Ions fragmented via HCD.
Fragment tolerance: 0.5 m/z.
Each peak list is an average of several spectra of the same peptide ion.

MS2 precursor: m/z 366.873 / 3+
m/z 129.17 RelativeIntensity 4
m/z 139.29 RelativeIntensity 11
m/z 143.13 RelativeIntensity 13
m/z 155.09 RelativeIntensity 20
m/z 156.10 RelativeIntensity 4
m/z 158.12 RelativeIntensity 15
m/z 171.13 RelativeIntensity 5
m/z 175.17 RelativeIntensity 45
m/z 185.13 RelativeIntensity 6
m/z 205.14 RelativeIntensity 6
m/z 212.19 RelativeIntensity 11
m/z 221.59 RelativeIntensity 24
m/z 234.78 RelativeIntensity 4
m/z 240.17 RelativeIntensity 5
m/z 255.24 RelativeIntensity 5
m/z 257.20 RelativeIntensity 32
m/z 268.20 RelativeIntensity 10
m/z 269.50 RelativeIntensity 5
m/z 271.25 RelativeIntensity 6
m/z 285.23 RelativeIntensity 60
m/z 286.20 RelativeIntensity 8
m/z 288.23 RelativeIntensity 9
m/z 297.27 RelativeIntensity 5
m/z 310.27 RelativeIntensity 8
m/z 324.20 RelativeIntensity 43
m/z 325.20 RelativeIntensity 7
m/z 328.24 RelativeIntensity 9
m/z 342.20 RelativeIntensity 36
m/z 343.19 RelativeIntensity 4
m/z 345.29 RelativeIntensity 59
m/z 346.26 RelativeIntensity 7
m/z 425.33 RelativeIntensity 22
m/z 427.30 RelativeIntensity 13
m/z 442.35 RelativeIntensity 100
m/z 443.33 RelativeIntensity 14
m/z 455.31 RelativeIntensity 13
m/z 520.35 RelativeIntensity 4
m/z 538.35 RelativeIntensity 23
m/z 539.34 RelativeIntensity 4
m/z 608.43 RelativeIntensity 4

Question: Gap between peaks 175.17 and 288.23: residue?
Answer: The separation is 113.06, consistent with leucine or isoleucine (L/I) at residue mass 113.08.

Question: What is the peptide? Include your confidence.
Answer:
- HFGLTTPGLR (almost certain, 99%)

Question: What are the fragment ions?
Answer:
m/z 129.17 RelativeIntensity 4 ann ?
m/z 139.29 RelativeIntensity 11 ann ?
m/z 143.13 RelativeIntensity 13 ann b2(2+)
m/z 155.09 RelativeIntensity 20 ann ?
m/z 156.10 RelativeIntensity 4 ann ?
m/z 158.12 RelativeIntensity 15 ann y1-NH3
m/z 171.13 RelativeIntensity 5 ann ?
m/z 175.17 RelativeIntensity 45 ann y1
m/z 185.13 RelativeIntensity 6 ann ?
m/z 205.14 RelativeIntensity 6 ann ?
m/z 212.19 RelativeIntensity 11 ann ?
m/z 221.59 RelativeIntensity 24 ann ?
m/z 234.78 RelativeIntensity 4 ann ?
m/z 240.17 RelativeIntensity 5 ann ?
m/z 255.24 RelativeIntensity 5 ann ?
m/z 257.20 RelativeIntensity 32 ann a2
m/z 268.20 RelativeIntensity 10 ann ?
m/z 269.50 RelativeIntensity 5 ann ?
m/z 271.25 RelativeIntensity 6 ann y2-NH3
m/z 285.23 RelativeIntensity 60 ann b2
m/z 286.20 RelativeIntensity 8 ann ?
m/z 288.23 RelativeIntensity 9 ann y2
m/z 297.27 RelativeIntensity 5 ann ?
m/z 310.27 RelativeIntensity 8 ann ?
m/z 324.20 RelativeIntensity 43 ann b3-H2O
m/z 325.20 RelativeIntensity 7 ann ?
m/z 328.24 RelativeIntensity 9 ann y3-NH3
m/z 342.20 RelativeIntensity 36 ann b3
m/z 343.19 RelativeIntensity 4 ann ?
m/z 345.29 RelativeIntensity 59 ann y3
m/z 346.26 RelativeIntensity 7 ann ?
m/z 425.33 RelativeIntensity 22 ann y4-NH3
m/z 427.30 RelativeIntensity 13 ann a4
m/z 442.35 RelativeIntensity 100 ann y4
m/z 443.33 RelativeIntensity 14 ann y4 iso1
m/z 455.31 RelativeIntensity 13 ann b4
m/z 520.35 RelativeIntensity 4 ann ?
m/z 538.35 RelativeIntensity 23 ann b5-H2O
m/z 539.34 RelativeIntensity 4 ann b5-H2O iso1
m/z 608.43 RelativeIntensity 4 ann ?

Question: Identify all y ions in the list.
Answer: y1, y2, y3 and y4.

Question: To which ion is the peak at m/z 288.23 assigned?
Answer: The signal at m/z 288.23 corresponds to y2, namely the last 2 residues (LR), charge 1+.

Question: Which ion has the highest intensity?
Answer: That peak, m/z 442.35, is y4: the last 4 residues (PGLR), charge 1+.